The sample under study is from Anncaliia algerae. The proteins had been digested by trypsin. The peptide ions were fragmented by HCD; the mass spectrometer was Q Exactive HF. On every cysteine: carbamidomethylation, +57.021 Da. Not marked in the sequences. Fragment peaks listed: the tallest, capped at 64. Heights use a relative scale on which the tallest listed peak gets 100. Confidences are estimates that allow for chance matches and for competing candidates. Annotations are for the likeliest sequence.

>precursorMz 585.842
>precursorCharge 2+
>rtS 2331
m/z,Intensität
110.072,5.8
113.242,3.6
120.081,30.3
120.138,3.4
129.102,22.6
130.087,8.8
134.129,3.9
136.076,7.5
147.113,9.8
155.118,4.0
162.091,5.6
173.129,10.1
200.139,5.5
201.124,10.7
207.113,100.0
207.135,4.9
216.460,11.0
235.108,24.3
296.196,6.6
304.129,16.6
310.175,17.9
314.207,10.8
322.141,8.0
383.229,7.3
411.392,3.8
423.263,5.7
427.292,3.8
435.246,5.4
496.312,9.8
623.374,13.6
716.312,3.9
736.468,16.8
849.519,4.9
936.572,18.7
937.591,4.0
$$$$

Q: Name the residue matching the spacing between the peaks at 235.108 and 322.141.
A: They sit 87.033 apart, and that matches serine (S) (residue mass 87.032).

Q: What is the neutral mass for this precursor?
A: From (m/z − 1.00728) × 2 we get 1169.669 Da.

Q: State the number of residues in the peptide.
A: 10 residues.

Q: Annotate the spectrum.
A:
| m/z | ion |
|---|---|
| 120.081 | imm. F |
| 129.102 | y1-H2O |
| 130.087 | y1-NH3 |
| 136.076 | imm. Y |
| 147.113 | y1 |
| 173.129 | int SI-CO |
| 201.124 | int SI |
| 207.113 | a2 |
| 235.108 | b2 |
| 296.196 | int SII-H2O |
| 304.129 | b3-H2O |
| 310.175 | y2 |
| 314.207 | int SII |
| 322.141 | b3 |
| 423.263 | y3 |
| 427.292 | int IISL |
| 623.374 | y5 |
| 736.468 | y6 |
| 936.572 | y8 |

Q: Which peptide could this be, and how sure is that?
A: SFSIISLIYK (99%)

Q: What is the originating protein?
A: Uncharacterized protein (H312_00474, A0A059F4G8), residues 502 to 511.